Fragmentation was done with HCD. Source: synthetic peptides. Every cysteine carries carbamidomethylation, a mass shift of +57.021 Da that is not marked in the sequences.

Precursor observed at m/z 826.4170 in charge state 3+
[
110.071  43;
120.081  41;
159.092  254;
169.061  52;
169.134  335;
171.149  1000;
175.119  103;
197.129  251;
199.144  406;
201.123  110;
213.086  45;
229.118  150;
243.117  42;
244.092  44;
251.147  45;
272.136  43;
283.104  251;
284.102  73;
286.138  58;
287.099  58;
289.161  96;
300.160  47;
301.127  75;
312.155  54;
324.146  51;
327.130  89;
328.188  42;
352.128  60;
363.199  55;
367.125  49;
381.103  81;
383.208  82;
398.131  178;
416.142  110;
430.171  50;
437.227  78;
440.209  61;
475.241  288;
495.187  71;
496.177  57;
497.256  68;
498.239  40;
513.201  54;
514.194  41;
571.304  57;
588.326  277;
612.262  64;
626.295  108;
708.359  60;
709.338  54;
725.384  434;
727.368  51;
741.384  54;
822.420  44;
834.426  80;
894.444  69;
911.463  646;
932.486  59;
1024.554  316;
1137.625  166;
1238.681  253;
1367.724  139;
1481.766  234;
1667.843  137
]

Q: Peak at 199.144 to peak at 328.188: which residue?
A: A gap of 129.044 fits glutamate (E), residue mass 129.043.

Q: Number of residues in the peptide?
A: The peptide is 20 residues long.

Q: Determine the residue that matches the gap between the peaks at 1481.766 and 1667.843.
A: Gap of 186.077 observed, consistent with residue mass 186.079 for tryptophan (W).

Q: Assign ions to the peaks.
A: 175.119 -> y(1)+ | 289.161 -> y(2)+ | 475.241 -> y(3)+ | 588.326 -> y(4)+ | 725.384 -> y(5)+ | 363.199 -> y(5)++ | 911.463 -> y(6)+ | 1024.554 -> y(7)+ | 1137.625 -> y(8)+ | 1238.681 -> y(9)+ | 1367.724 -> y(10)+ | 1481.766 -> y(11)+ | 741.384 -> y(11)++ | 1667.843 -> y(12)+ | 834.426 -> y(12)++ | 932.486 -> y(14)++ | 199.144 -> b(2)+ | 328.188 -> b(3)+ | 272.136 -> y(2)-NH3+ | 571.304 -> y(4)-NH3+ | 708.359 -> y(5)-NH3+ | 894.444 -> y(6)-NH3+ | 171.149 -> a(2)+ | 169.134 -> internal PV-CO | 197.129 -> internal PV | 201.123 -> internal VE-CO | 213.086 -> internal DP | 229.118 -> internal VE | 244.092 -> internal NE | 286.138 -> internal VEG | 287.099 -> internal GND | 301.127 -> internal WN | 312.155 -> internal DPV | 324.146 -> internal WH | 327.130 -> internal NDP | 383.208 -> internal PVW | 416.142 -> internal EGND | 430.171 -> internal WNE | 437.227 -> internal IWH | 626.295 -> internal PVWNE | 110.071 -> imm(H) | 159.092 -> imm(W)

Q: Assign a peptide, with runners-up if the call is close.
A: VVEGNDPVWNETLIWHLWNR, 0.99